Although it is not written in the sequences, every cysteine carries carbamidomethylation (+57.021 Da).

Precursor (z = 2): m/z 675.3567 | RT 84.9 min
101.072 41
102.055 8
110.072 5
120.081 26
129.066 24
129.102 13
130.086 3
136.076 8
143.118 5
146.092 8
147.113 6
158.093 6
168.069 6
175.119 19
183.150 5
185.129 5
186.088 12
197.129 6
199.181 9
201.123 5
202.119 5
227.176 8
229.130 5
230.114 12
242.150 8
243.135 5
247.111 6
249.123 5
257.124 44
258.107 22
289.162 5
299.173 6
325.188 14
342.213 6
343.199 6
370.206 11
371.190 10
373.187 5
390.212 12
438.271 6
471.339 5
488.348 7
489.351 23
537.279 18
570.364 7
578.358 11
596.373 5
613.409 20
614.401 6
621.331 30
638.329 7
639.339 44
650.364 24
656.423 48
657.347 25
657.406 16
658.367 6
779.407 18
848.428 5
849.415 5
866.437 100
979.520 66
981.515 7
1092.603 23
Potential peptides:
1. AGQ(deam)LLSELFTNR (0.70)
2. AGQ(deam)LISELFTNR (0.25)
Observed mass: 1348.699 Da
Annotation for the leading candidate:
  101.072 a2
  102.055 imm. E
  120.081 imm. F
  129.066 b2
  158.093 y1-NH3
  175.119 y1
  199.181 internal-LL-CO
  201.123 internal-LS
  227.176 internal-LL
  230.114 a3
  243.135 internal-Q(deam)L
  249.123 internal-FT
  258.107 b3
  289.162 y2
  343.199 a4
  371.190 b4
  373.187 y3-NH3
  390.212 y3
  537.279 y4
  650.364 y5
  779.407 y6
  848.428 y7-H2O
  849.415 y7-NH3
  866.437 y7
  979.520 y8
  1092.603 y9

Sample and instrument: Sample origin: Homo sapiens. Conditions of this sample: material: liver tissue; method: LC-MS/MS, Q Exactive HF. The proteins had been digested by trypsin. These are HCD spectra.